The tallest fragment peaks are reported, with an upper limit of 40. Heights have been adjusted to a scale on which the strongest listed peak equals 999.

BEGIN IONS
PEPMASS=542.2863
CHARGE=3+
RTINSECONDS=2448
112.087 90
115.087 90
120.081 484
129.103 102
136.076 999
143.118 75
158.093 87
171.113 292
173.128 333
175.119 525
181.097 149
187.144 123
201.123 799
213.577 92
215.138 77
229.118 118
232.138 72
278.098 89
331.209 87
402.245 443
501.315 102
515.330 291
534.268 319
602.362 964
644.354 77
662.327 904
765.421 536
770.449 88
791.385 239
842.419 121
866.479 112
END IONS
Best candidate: FRTEQPTYSILNR
P(correct): 99%
Modified residues: none | Molecular formula: C72H113N21O22 | Bonds covered: 8 of 12 | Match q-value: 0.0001 | Order not shown by the fragments: F1-E4, L11-N12
Explained peaks: 112.087 [imm R-NH3], 120.081 [imm F], 136.076 [imm Y], 158.093 [y1-NH3], 173.128 [SI-CO internal], 175.119 [y1], 201.123 [SI internal], 402.245 [y3], 515.330 [y4], 534.268 [b4], 602.362 [y5], 662.327 [b5], 765.421 [y6], 842.419 [b7-H2O], 866.479 [y7]

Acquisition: The sample material stems from Microbacterium sp. Experimental condition: strain: HG3. The proteins were cleaved with trypsin. Data acquired on Q Exactive HF.